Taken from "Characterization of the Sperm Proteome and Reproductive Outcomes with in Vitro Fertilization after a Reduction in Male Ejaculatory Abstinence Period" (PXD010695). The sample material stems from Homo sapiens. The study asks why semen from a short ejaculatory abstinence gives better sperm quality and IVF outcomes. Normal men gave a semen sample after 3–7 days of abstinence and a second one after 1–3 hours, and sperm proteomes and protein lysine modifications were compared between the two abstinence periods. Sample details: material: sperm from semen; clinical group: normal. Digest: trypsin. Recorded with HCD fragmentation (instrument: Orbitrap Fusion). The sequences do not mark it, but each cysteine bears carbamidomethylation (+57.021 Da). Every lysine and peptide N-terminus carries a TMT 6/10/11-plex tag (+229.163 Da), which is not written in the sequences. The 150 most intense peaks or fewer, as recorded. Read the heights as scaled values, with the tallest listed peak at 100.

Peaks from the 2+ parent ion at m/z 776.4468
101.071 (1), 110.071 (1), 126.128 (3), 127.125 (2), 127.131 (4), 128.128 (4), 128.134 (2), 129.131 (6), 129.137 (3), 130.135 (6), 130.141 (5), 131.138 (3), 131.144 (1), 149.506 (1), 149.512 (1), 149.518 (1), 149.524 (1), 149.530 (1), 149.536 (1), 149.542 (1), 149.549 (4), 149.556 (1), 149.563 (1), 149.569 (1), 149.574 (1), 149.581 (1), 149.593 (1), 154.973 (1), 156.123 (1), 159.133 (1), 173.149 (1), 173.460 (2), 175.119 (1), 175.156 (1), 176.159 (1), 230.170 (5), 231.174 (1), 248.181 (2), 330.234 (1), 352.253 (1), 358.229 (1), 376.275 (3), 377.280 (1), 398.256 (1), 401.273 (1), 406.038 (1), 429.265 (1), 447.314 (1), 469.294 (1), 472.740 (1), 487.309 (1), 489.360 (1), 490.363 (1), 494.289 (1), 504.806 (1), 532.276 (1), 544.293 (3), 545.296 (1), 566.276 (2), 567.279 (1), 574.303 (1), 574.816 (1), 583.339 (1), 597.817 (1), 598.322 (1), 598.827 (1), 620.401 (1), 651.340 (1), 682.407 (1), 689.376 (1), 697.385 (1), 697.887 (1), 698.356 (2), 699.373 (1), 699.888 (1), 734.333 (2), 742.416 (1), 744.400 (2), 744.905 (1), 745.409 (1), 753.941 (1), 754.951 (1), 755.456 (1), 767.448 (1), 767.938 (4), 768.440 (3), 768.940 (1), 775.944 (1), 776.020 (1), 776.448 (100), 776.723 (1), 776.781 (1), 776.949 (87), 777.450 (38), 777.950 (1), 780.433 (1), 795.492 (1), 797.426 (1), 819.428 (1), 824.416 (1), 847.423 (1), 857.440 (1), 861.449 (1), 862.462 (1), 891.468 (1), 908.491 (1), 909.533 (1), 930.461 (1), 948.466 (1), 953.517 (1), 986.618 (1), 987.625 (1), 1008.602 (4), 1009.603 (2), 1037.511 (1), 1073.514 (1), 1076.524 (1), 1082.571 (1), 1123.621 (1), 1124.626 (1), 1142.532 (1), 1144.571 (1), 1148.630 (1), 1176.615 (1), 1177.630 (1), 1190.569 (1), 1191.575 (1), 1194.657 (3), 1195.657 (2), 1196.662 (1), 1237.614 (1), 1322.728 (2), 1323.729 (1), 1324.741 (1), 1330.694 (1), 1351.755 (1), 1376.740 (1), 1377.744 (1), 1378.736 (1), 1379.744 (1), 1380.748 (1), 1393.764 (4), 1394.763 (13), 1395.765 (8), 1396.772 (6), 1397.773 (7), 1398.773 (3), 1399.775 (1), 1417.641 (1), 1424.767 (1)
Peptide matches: no confident match
Measured neutral mass: 1550.879 Da